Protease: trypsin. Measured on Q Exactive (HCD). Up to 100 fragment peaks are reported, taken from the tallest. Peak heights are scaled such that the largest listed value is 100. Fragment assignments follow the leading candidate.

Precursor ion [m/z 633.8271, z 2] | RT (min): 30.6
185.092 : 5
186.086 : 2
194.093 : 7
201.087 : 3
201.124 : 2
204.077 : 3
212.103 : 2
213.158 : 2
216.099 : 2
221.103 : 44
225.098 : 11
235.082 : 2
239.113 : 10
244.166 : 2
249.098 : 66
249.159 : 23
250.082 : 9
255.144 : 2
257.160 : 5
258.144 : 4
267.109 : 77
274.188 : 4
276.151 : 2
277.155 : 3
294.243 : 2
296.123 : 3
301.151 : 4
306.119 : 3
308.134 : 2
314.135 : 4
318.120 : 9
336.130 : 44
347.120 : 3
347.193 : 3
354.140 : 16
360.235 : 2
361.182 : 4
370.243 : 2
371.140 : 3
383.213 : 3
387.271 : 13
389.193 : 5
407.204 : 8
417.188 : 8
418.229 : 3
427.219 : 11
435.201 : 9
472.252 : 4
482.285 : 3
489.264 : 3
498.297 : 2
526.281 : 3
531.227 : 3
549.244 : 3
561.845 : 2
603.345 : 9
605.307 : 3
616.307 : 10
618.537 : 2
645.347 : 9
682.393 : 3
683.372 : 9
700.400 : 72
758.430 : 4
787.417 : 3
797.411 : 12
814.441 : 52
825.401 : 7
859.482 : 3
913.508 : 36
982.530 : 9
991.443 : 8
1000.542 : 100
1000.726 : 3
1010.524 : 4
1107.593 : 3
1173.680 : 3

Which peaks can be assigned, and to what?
{"274.188": "y2", "387.271": "y3", "603.345": "y5", "700.400": "y6", "814.441": "y7", "913.508": "y8", "1000.542": "y9", "267.109": "b2", "354.140": "b3", "257.160": "y2-17", "370.243": "y3-17", "682.393": "y6-18", "683.372": "y6-17", "797.411": "y7-17", "982.530": "y9-18", "249.098": "b2-18", "336.130": "b3-18", "435.201": "b4-18", "549.244": "b5-18", "239.113": "a2", "185.092": "int(PS)", "212.103": "int(NP)", "213.158": "int(LV)", "225.098": "int(HS)", "296.123": "int(PSE-18)", "301.151": "int(SVN)", "314.135": "int(PSE)", "427.219": "int(PSEL)"}

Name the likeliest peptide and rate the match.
{"EHSVNPSELVR": 0.99}